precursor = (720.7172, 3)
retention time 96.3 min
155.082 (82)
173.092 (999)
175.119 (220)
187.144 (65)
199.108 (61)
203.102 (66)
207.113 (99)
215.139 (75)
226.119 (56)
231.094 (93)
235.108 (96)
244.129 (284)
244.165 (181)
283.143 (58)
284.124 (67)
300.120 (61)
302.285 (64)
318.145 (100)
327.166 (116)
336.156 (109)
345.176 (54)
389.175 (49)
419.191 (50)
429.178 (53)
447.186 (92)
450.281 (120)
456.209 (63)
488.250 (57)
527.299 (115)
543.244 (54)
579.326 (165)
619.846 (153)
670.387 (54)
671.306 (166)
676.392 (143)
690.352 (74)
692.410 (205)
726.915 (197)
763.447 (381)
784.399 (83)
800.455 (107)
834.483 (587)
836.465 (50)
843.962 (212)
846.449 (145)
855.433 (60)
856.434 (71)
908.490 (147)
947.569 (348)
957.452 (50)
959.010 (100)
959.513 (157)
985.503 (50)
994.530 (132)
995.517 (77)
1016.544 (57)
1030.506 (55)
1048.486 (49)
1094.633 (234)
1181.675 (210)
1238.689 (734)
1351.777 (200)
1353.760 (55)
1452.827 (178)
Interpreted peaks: 155.082 [b2-H2O], 173.092 [b2], 175.119 [y1], 187.144 [int TL-CO], 207.113 [int SF-CO], 215.139 [int TL], 226.119 [b3-H2O], 235.108 [int SF], 244.129 [b3], 318.145 [int SFT-H2O], 327.166 [b4-H2O], 336.156 [int SFT], 345.176 [b4], 450.281 [y3], 456.209 [b5-H2O], 543.244 [b6-H2O], 579.326 [y4], 619.846 [y11++], 676.392 [y12++], 692.410 [y5], 726.915 [y13++], 763.447 [y6], 800.455 [y14++], 834.483 [y7], 843.962 [y15++], 908.490 [y16++], 947.569 [y8], 959.010 [y17++], 959.513 [y17++ M+1], 994.530 [y18++], 1048.486 [b11-H2O], 1094.633 [y9], 1181.675 [y10], 1238.689 [y11], 1351.777 [y12], 1452.827 [y13]
Plausible peptides:
1. TAATESFTLGSFLAALEFKR, probability 0.99
PTMs: none | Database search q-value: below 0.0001 | Measured neutral mass: 2159.130 Da

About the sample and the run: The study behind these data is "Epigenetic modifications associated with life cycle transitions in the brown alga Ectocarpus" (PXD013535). Organism of origin: Ectocarpus siliculosus. Conditions of this sample: strain: Ec32; material: histones from isolated nuclei; extract: acid-extracted histones, SDS-PAGE gel band, protease digest. The protease here was trypsin. MS2 spectra: HCD, acquired on Q Exactive HF-X.